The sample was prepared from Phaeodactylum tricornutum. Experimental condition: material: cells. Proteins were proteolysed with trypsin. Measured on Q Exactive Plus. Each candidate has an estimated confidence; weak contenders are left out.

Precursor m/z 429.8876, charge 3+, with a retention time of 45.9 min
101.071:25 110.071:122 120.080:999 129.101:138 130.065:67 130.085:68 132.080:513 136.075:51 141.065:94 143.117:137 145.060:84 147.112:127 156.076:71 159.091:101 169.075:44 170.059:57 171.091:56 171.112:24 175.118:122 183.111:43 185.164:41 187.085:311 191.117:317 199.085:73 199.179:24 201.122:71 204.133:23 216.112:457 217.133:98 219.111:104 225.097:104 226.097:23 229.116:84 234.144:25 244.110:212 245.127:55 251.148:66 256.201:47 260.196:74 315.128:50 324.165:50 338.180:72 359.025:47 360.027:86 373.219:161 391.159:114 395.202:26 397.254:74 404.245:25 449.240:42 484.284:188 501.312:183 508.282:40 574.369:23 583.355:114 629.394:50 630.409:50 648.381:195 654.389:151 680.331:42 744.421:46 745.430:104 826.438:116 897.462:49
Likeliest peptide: GWFAD(cam)AVSHLK
Reliability: high
Calculated mass: 1286.6408 Da | Explained intensity: 56% | Bonds covered: 9 of 10 | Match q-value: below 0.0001 | Organism: Phaeodactylum tricornutum | Stretches of unproven order: G1-W2
Assignments: H immonium = 110.07 | F immonium = 120.08 | y1-18 = 129.10 | y1-17 = 130.09 | int AV-28 = 143.12 | y1 = 147.11 | W immonium = 159.09 | int AV = 171.11 | int FA-28 = 191.12 | a2 = 216.11 | int FA = 219.11 | int SH = 225.10 | b2-18 = 226.10 | b2 = 244.11 | int HL = 251.15 | y2 = 260.20 | int AD(cam)A = 315.13 | int VSH = 324.17 | int SHL = 338.18 | int FAD(cam) = 391.16 | int AVSH = 395.20 | y3 = 397.25 | y8^2 = 449.24 | y4 = 484.28 | y5 = 583.36 | y6 = 654.39 | y7 = 826.44